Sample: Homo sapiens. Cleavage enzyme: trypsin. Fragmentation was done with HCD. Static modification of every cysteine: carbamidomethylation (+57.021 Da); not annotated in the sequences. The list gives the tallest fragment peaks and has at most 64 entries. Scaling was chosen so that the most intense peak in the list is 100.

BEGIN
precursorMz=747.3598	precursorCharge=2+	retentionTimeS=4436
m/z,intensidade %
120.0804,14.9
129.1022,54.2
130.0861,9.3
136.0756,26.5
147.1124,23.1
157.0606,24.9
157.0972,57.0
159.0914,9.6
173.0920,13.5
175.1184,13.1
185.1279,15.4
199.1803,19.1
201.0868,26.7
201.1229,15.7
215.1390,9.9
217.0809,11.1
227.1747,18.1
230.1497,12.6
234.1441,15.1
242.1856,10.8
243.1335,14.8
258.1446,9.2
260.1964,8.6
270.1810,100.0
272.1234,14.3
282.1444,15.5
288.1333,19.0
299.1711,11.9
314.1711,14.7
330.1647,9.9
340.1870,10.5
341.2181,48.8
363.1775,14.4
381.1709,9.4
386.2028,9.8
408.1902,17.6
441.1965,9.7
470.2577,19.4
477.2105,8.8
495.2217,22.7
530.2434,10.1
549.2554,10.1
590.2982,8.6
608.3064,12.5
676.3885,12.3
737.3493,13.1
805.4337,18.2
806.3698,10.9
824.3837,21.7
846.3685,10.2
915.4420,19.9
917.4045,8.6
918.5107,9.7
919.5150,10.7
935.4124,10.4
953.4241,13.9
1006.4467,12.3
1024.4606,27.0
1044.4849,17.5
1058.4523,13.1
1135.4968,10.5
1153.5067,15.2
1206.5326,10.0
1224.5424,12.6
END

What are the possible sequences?
[Carbamyl]-LLAEAESELSCTK
Probability: 0.99

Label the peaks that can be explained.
[(270.1810, "b2"), (157.0972, "b1"), (129.1022, "a1"), (341.2181, "b3"), (1024.4606, "y9"), (201.0868, "internal AE"), (147.1124, "y1"), (495.2217, "y4"), (824.3837, "y7"), (470.2577, "b4"), (408.1902, "y3"), (201.1229, "internal LS"), (185.1279, "internal LA"), (1153.5067, "y10"), (243.1335, "internal EL"), (314.1711, "internal LAE"), (272.1234, "internal AEA"), (953.4241, "y8"), (173.0920, "internal AE-CO"), (737.3493, "y6"), (230.1497, "y2-H2O"), (1224.5424, "y11"), (608.3064, "y5"), (1006.4467, "y9-H2O"), (217.0809, "internal ES"), (806.3698, "y7-H2O"), (242.1856, "a2"), (1135.4968, "y10-H2O"), (935.4124, "y8-H2O"), (1206.5326, "y11-H2O"), (330.1647, "internal SEL"), (215.1390, "internal EL-CO"), (130.0861, "y1-NH3"), (477.2105, "y8++"), (590.2982, "y5-H2O")]

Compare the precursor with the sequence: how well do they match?
m/z calculated: 747.3612. Resulting error: -1.9 ppm.

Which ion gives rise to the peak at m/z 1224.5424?
m/z 1224.5424 is due to y11, that is, the last 11 residues (AEAESELSCTK), charge 1+.